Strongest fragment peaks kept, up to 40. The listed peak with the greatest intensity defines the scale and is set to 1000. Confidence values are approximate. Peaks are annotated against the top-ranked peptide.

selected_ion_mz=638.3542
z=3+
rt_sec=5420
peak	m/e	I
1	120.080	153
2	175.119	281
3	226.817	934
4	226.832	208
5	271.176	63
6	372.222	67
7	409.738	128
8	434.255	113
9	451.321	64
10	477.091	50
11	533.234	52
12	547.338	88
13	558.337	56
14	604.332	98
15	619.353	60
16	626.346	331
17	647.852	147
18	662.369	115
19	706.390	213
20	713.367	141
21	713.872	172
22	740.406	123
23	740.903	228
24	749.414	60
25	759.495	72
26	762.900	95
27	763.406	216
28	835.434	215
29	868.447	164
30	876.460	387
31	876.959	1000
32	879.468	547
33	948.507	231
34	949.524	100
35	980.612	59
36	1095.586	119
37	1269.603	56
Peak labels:
175.119 → y1+
619.353 → y5+
706.390 → y6+
835.434 → y7+
948.507 → y8+
1095.586 → y9+
626.346 → y10++
740.406 → y12++
434.255 → b1+
547.338 → b2+
662.369 → b3+
409.738 → b4++
604.332 → b7++
647.852 → b8++
713.367 → b9++
762.900 → b10++
271.176 → y2-NH3+
372.222 → y3-NH3+
120.080 → Imm-F
713.872 → b9++ M+1
Candidates:
  (tmtpro)-ELDRFIESMVTIR - 0.99
Theoretical neutral mass: 1912.0413 Da | Mass error: -0.3 ppm | From protein: Glycine dehydrogenase (decarboxylating) (gcvP, Q6MPZ6) | Order not fixed by the main ion series: T11-I12

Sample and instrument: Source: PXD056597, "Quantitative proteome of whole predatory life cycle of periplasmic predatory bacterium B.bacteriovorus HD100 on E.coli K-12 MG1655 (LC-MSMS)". Sample from Bdellovibrio bacteriovorus HD100. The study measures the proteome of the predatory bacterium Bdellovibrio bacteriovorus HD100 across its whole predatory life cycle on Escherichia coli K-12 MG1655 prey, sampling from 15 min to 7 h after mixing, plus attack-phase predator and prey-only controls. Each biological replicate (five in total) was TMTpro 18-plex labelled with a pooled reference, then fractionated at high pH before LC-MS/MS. Proteins were cut into peptides with trypsin. Measured on Orbitrap Fusion Lumos.